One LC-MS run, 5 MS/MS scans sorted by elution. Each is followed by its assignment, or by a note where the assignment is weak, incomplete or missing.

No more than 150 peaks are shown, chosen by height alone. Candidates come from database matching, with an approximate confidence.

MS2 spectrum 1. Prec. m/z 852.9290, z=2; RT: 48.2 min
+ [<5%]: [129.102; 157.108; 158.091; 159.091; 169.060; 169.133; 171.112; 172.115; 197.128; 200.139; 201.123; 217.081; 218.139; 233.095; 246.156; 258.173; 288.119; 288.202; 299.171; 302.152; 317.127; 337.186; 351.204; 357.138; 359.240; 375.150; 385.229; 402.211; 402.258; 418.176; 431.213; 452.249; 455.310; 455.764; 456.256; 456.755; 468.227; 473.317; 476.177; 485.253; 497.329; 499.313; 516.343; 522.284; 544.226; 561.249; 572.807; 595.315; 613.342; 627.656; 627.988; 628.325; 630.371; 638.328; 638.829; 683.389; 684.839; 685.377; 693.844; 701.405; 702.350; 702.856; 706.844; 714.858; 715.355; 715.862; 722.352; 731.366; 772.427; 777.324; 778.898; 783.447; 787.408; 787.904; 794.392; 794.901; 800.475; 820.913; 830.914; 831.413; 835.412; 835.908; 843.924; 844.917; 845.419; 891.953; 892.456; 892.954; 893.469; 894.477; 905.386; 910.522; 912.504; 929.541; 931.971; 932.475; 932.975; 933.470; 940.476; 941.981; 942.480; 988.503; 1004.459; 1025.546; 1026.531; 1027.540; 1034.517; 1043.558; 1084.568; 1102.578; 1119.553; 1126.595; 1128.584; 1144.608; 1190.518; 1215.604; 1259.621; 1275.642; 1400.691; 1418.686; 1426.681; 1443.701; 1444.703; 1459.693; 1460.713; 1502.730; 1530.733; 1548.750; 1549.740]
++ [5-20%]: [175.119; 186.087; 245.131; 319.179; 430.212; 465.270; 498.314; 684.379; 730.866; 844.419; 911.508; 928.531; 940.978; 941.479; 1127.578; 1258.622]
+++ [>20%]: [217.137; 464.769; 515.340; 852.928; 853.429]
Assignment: MLGQMTDQVADLRAR
ID confidence: 0.99
Bonds covered: 14 of 14; From protein: Vinculin (VCL, P18206); Position in protein: 327-341
Fragment annotation:
| m/z | ion |
|---|---|
| 157.108 | y(1)-H2O |
| 158.091 | y(1)-NH3 |
| 171.112 | internal-LG |
| 175.119 | y(1) |
| 186.087 | internal-GQ |
| 217.081 | internal-TD |
| 217.137 | a(2) |
| 218.139 | a(2) M+1 |
| 233.095 | internal-MT |
| 245.131 | b(2) |
| 246.156 | y(2) |
| 299.171 | internal-LGQ |
| 302.152 | b(3) |
| 317.127 | internal-GQM |
| 385.229 | y(3)-NH3 |
| 402.258 | y(3) |
| 418.176 | internal-GQMT |
| 430.212 | b(4) |
| 431.213 | b(4) M+1 |
| 455.764 | y(8)-H2O++ |
| 456.256 | y(8)-NH3++ |
| 456.755 | y(8)-NH3++ M+1 |
| 464.769 | y(8)++ |
| 465.270 | y(8)++ M+1 |
| 476.177 | internal-QMTD |
| 497.329 | y(4)-H2O |
| 498.314 | y(4)-NH3 |
| 499.313 | y(4)-NH3 M+1 |
| 515.340 | y(4) |
| 516.343 | y(4) M+1 |
| 522.284 | y(9)++ |
| 544.226 | b(5)-NH3 |
| 561.249 | b(5) |
| 572.807 | y(10)++ |
| 613.342 | y(5)-NH3 |
| 630.371 | y(5) |
| 638.328 | y(11)++ |
| 638.829 | y(11)++ M+1 |
| 683.389 | y(6)-H2O |
| 684.379 | y(6)-NH3 |
| 685.377 | y(6)-NH3 M+1 |
| 693.844 | y(12)-NH3++ |
| 701.405 | y(6) |
| 702.350 | y(12)++ |
| 702.856 | y(12)++ M+1 |
| 722.352 | y(13)-NH3++ |
| 730.866 | y(13)++ |
| 731.366 | y(13)++ M+1 |
| 777.324 | b(7) |
| 778.898 | y(14)-NH3++ |
| 783.447 | y(7)-NH3 |
| 787.408 | y(14)++ |
| 787.904 | y(14)++ M+1 |
| 800.475 | y(7) |
| 843.924 | precursor-H2O++ |
| 844.419 | precursor-NH3++ |
| 844.917 | precursor-NH3++ M+1 |
| 845.419 | precursor-NH3++ M+2 |
| 852.928 | precursor++ |
| 853.429 | precursor++ M+1 |
| 905.386 | b(8) |
| 910.522 | y(8)-H2O |
| 911.508 | y(8)-NH3 |
| 912.504 | y(8)-NH3 M+1 |
| 928.531 | y(8) |
| 929.541 | y(8) M+1 |
| 1004.459 | b(9) |
| 1025.546 | y(9)-H2O |
| 1026.531 | y(9)-NH3 |
| 1027.540 | y(9)-NH3 M+1 |
| 1043.558 | y(9) |
| 1126.595 | y(10)-H2O |
| 1127.578 | y(10)-NH3 |
| 1128.584 | y(10)-NH3 M+1 |
| 1144.608 | y(10) |
| 1190.518 | b(11) |
| 1258.622 | y(11)-NH3 |
| 1259.621 | y(11)-NH3 M+1 |
| 1275.642 | y(11) |
| 1443.701 | y(13)-NH3 |
| 1444.703 | y(13)-NH3 M+1 |
| 1459.693 | b(13) |
| 1460.713 | y(13) |
| 1530.733 | b(14) |

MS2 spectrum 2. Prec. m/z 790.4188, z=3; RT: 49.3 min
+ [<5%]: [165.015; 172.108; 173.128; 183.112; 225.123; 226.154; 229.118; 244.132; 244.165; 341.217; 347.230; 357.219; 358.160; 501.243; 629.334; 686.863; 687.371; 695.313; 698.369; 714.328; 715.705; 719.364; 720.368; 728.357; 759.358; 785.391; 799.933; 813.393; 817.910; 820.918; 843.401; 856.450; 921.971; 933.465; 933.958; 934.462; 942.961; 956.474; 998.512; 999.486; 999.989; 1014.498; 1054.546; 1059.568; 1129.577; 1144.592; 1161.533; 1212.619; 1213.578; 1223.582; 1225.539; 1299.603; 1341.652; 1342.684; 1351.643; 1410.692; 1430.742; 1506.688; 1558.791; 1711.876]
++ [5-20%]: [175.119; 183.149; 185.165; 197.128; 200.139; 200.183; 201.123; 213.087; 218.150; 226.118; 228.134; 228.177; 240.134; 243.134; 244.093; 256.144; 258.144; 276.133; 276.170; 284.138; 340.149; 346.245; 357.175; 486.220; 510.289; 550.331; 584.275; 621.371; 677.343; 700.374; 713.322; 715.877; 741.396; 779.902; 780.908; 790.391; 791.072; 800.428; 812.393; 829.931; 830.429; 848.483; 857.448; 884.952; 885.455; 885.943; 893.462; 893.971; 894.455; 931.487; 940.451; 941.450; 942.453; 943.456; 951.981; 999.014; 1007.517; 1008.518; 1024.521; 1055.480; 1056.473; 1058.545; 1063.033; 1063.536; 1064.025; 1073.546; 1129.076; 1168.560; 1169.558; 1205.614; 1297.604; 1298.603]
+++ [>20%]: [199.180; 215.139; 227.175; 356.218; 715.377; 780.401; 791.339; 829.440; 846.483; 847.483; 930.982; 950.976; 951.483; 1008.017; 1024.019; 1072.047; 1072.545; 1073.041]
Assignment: LLELDQVEGTGRPDPQAGFKAK
ID confidence: 0.99
Bonds covered: 13 of 21; From protein: Docking protein 3 (DOK3, Q7L591); Position in protein: 456-477
Fragment annotation:
| m/z | ion |
|---|---|
| 199.180 | a(2) |
| 200.139 | y(2)-H2O |
| 200.183 | a(2) M+1 |
| 201.123 | y(2)-NH3 |
| 213.087 | internal-PD |
| 215.139 | internal-LE-CO |
| 218.150 | y(2) |
| 225.123 | internal-LE-H2O |
| 226.118 | internal-PQ |
| 227.175 | b(2) |
| 228.134 | internal-QV |
| 228.177 | b(2) M+1 |
| 229.118 | internal-LD |
| 243.134 | internal-LE |
| 244.093 | internal-DQ |
| 276.133 | internal-AGF |
| 276.170 | internal-FK |
| 340.149 | internal-ELD-H2O |
| 346.245 | y(3) |
| 356.218 | b(3) |
| 357.175 | internal-LDQ |
| 357.219 | b(3) M+1 |
| 358.160 | internal-ELD |
| 486.220 | internal-ELDQ |
| 501.243 | internal-PQAGF |
| 550.331 | y(5) |
| 621.371 | y(6) |
| 686.863 | y(13)++ |
| 715.377 | y(14)++ |
| 715.877 | y(14)++ M+1 |
| 779.902 | y(15)++ |
| 780.401 | y(15)++ M+1 |
| 780.908 | y(15)++ M+2 |
| 820.918 | y(16)-NH3++ |
| 829.440 | y(16)++ |
| 846.483 | y(8) |
| 847.483 | y(8) M+1 |
| 848.483 | y(8) M+2 |
| 884.952 | y(17)-NH3++ |
| 885.455 | y(17)-NH3++ M+1 |
| 893.462 | y(17)++ |
| 893.971 | y(17)++ M+1 |
| 942.453 | y(18)-NH3++ |
| 942.961 | y(18)-NH3++ M+1 |
| 943.456 | y(18)-NH3++ M+2 |
| 950.976 | y(18)++ |
| 951.483 | y(18)++ M+1 |
| 951.981 | y(18)++ M+2 |
| 998.512 | y(19)-H2O++ |
| 999.014 | y(19)-NH3++ |
| 1007.517 | y(19)++ |
| 1008.017 | y(19)++ M+1 |
| 1008.518 | y(19)++ M+2 |
| 1063.033 | y(20)-H2O++ |
| 1063.536 | y(20)-NH3++ |
| 1072.047 | y(20)++ |
| 1558.791 | y(15) |

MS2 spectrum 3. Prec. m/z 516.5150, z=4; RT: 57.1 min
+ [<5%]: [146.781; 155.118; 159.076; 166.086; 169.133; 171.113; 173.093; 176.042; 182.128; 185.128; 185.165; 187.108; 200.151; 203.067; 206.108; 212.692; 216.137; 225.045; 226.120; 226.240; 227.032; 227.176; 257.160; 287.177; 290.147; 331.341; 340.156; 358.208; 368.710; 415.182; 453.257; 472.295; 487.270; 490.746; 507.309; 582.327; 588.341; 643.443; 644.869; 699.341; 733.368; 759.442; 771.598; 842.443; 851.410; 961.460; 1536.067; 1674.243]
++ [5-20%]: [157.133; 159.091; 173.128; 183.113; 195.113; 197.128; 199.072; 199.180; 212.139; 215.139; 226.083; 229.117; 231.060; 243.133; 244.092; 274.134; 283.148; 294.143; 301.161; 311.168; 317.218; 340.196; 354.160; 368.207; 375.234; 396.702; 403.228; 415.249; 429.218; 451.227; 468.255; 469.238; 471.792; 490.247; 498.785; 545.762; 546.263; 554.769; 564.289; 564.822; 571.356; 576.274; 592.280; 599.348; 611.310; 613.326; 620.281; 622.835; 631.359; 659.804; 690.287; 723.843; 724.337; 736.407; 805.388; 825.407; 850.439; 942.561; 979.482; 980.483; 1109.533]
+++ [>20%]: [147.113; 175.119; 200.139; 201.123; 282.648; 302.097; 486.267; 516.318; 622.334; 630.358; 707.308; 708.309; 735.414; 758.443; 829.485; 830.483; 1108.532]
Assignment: SGRQYDIDDAIAKNLIDR
ID confidence: 0.99
Bonds covered: 14 of 17; From protein: Plectin (PLEC, Q15149); Position in protein: 4336-4353
Fragment annotation:
| m/z | ion |
|---|---|
| 175.119 | y(1) |
| 206.108 | b(4)-H2O++ |
| 290.147 | y(2) |
| 301.161 | b(3) |
| 302.097 | internal-DDA |
| 354.160 | b(6)++ |
| 403.228 | y(3) |
| 415.182 | internal-IDDA |
| 415.249 | y(7)++ |
| 429.218 | b(4) |
| 471.792 | y(8)++ |
| 472.295 | y(8)++ M+1 |
| 498.785 | y(9)-NH3++ |
| 507.309 | y(9)++ |
| 564.289 | a(5) |
| 564.822 | y(10)++ |
| 592.280 | b(5) |
| 613.326 | y(5)-NH3 |
| 622.334 | y(11)++ |
| 622.835 | y(11)++ M+1 |
| 630.358 | y(5) |
| 631.359 | y(5) M+1 |
| 690.287 | b(6)-NH3 |
| 707.308 | b(6) |
| 708.309 | b(6) M+1 |
| 758.443 | y(6) |
| 759.442 | y(6) M+1 |
| 829.485 | y(7) |
| 830.483 | y(7) M+1 |
| 942.561 | y(8) |
Likely interfering peptide: KAGTQIENIEEDFRDGLK, 4+, precursor 516.52. Ions: y(1) 147.113, b(2) 200.139, b(3) 257.160, y(3) 317.218, b(4) 358.208, b(5) 486.267, y(5) 588.341, b(6) 599.348, y(6) 735.414, y(7) 850.439, y(8) 979.482

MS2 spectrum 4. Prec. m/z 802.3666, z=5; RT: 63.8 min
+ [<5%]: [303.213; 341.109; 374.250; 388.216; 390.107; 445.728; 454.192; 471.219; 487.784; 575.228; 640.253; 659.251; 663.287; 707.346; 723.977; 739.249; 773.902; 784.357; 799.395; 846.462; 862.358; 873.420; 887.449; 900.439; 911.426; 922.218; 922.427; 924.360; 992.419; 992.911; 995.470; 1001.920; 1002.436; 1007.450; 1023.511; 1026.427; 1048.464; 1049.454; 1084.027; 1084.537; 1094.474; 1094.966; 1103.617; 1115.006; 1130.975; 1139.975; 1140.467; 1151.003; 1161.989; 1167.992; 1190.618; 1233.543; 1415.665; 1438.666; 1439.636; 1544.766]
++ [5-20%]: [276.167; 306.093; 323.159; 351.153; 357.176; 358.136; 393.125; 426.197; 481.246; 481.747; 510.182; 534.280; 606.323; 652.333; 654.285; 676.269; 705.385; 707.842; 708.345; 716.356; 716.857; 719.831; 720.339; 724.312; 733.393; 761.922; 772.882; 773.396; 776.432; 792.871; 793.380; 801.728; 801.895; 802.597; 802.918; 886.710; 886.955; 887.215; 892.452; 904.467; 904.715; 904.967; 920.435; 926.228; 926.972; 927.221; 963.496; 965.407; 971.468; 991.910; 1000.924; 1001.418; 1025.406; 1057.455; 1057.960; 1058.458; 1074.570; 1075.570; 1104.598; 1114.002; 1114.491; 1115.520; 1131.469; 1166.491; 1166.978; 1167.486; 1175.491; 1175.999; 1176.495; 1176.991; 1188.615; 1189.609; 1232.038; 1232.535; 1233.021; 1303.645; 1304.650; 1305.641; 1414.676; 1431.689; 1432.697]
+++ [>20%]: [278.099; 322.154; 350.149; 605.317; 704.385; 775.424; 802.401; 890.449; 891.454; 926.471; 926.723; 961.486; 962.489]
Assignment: YWC[+57.0215]NDGKTPGAVNAC[+57.0215]HLSC[+57.0215]SALLQDNIADAVAC[+57.0215]AKR via the M+1 peak
ID confidence: 0.75
Next best: YWC[+57.0215]NDGKTPGAVNAC[+57.0215]HLSC[+57.0215]SALLQ[+0.9840]DNIADAVAC[+57.0215]AKR, probability 0.10; something unlisted, probability 0.15
From protein: Lysozyme C (LYZ, P61626); Position in protein: 81-116
Fragment annotation (best match):
| m/z | ion |
|---|---|
| 303.213 | y(2) |
| 322.154 | a(2) |
| 323.159 | a(2) M+1 |
| 350.149 | b(2) |
| 351.153 | b(2) M+1 |
| 357.176 | internal-LQD |
| 358.136 | internal-QDN |
| 374.250 | y(3) |
| 388.216 | y(7)++ |
| 390.107 | internal-C[+57.0215]ND |
| 445.728 | y(8)++ |
| 471.219 | internal-LQDN |
| 481.246 | y(9)++ |
| 481.747 | y(9)++ M+1 |
| 510.182 | b(3) |
| 534.280 | y(4) |
| 605.317 | y(5) |
| 606.323 | y(5) M+1 |
| 704.385 | y(6) |
| 705.385 | y(6) M+1 |
| 707.346 | y(13)-H2O++ |
| 707.842 | y(13)-NH3++ |
| 708.345 | y(13)-NH3++ M+1 |
| 716.356 | y(13)++ |
| 716.857 | y(13)++ M+1 |
| 739.249 | b(5) |
| 775.424 | y(7) |
| 776.432 | y(7) M+1 |
| 873.420 | y(8)-NH3 |
| 890.449 | y(8) |
| 891.454 | y(8) M+1 |
| 892.452 | y(8) M+2 |
| 924.360 | b(7) |
| 961.486 | y(9) |
| 962.489 | y(9) M+1 |
| 963.496 | y(9) M+2 |
| 1025.406 | b(8) |
| 1074.570 | y(10) |
| 1075.570 | y(10) M+1 |
| 1130.975 | b(20)-H2O++ |
| 1131.469 | b(20)-H2O++ M+1 |
| 1139.975 | b(20)++ |
| 1166.491 | b(21)-H2O++ |
| 1166.978 | b(21)-NH3++ |
| 1167.486 | b(21)-NH3++ M+1 |
| 1167.992 | b(21)-NH3++ M+2 |
| 1175.491 | b(21)++ |
| 1175.999 | b(21)++ M+1 |
| 1176.495 | b(21)++ M+2 |
| 1176.991 | b(21)++ M+3 |
| 1188.615 | y(11) |
| 1189.609 | y(11) M+1 |
| 1190.618 | y(11) M+2 |
| 1232.038 | b(22)++ |
| 1232.535 | b(22)++ M+1 |
| 1303.645 | y(12) |
| 1304.650 | y(12) M+1 |
| 1414.676 | y(26)++ |
| 1431.689 | y(13) |
| 1432.697 | y(13) M+1 |
| 1544.766 | y(14) |

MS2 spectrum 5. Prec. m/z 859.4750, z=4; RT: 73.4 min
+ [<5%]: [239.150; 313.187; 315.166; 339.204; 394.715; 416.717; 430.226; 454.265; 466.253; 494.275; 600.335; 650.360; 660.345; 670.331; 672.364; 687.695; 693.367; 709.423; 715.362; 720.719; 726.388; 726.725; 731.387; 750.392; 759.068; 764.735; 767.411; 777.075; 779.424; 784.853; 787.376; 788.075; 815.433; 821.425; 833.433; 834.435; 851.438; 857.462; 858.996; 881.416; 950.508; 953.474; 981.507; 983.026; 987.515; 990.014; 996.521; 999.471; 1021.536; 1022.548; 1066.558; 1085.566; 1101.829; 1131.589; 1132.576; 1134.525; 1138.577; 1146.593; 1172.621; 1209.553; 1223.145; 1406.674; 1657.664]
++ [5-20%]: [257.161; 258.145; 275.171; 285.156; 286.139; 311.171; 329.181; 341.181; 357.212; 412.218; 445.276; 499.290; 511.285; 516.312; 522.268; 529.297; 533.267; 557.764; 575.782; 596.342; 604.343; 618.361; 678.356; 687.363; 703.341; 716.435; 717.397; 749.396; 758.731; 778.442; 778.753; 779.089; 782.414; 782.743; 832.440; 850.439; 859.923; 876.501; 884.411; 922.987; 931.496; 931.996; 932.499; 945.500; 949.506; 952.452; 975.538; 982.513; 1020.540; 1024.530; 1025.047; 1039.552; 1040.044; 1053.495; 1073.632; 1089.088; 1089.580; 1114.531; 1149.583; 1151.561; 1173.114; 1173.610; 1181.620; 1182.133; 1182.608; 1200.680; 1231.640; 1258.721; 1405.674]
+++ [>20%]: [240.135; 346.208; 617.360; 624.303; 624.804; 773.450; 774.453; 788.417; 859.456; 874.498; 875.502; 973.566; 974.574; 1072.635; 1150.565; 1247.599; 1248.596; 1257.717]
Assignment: EGVVHGVATVAEKTKEQVTNVGGAVVTGVTAVAQK via the M+1 peak
ID confidence: 0.90
Bonds covered: 22 of 34; From protein: Alpha-synuclein (SNCA, P37840); Position in protein: 46-80
Fragment annotation:
| m/z | ion |
|---|---|
| 257.161 | y(2)-H2O |
| 258.145 | a(3) |
| 275.171 | y(2) |
| 285.156 | internal-VGGA |
| 286.139 | b(3) |
| 315.166 | internal-VTN |
| 329.181 | y(3)-NH3 |
| 346.208 | y(3) |
| 357.212 | internal-VVTG |
| 416.717 | b(9)-H2O++ |
| 430.226 | internal-AEKT |
| 445.276 | y(4) |
| 466.253 | b(10)-H2O++ |
| 494.275 | a(5) |
| 499.290 | y(5)-NH3 |
| 516.312 | y(5) |
| 522.268 | b(5) |
| 600.335 | y(6)-NH3 |
| 617.360 | y(6) |
| 618.361 | y(6) M+1 |
| 650.360 | a(7) |
| 660.345 | b(7)-H2O |
| 678.356 | b(7) |
| 693.367 | b(20)+++ |
| 716.435 | y(7) |
| 726.388 | b(21)+++ |
| 726.725 | b(21)+++ M+1 |
| 731.387 | b(8)-H2O |
| 749.396 | b(8) |
| 773.450 | y(8) |
| 774.453 | y(8) M+1 |
| 788.075 | b(24)+++ |
| 832.440 | b(9)-H2O |
| 850.439 | b(9) |
| 851.438 | b(9) M+1 |
| 857.462 | y(9)-NH3 |
| 874.498 | y(9) |
| 875.502 | y(9) M+1 |
| 876.501 | y(9) M+2 |
| 922.987 | b(18)-H2O++ |
| 931.496 | b(10)-H2O |
| 932.499 | b(10)-H2O M+1 |
| 949.506 | b(10) |
| 950.508 | b(10) M+1 |
| 973.566 | y(10) |
| 974.574 | y(10) M+1 |
| 982.513 | b(19)++ |
| 1020.540 | b(11) |
| 1021.536 | b(11) M+1 |
| 1022.548 | b(11) M+2 |
| 1039.552 | b(20)++ |
| 1072.635 | y(11) |
| 1073.632 | y(11) M+1 |
| 1089.088 | b(21)++ |
| 1131.589 | b(12)-H2O |
| 1149.583 | b(12) |
| 1172.621 | b(24)-H2O++ |
| 1173.114 | b(24)-NH3++ |
| 1173.610 | b(24)-NH3++ M+1 |
| 1181.620 | b(24)++ |
| 1200.680 | y(13) |
| 1257.717 | y(14) |
| 1258.721 | y(14) M+1 |

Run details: Taxonomy: Homo sapiens. Experimental condition: clinical group: rheumatoid arthritis; material: CD14+ monocytes; method: LC-MS/MS Q Exactive. The proteins had been digested by trypsin. The spectra were recorded with HCD fragmentation.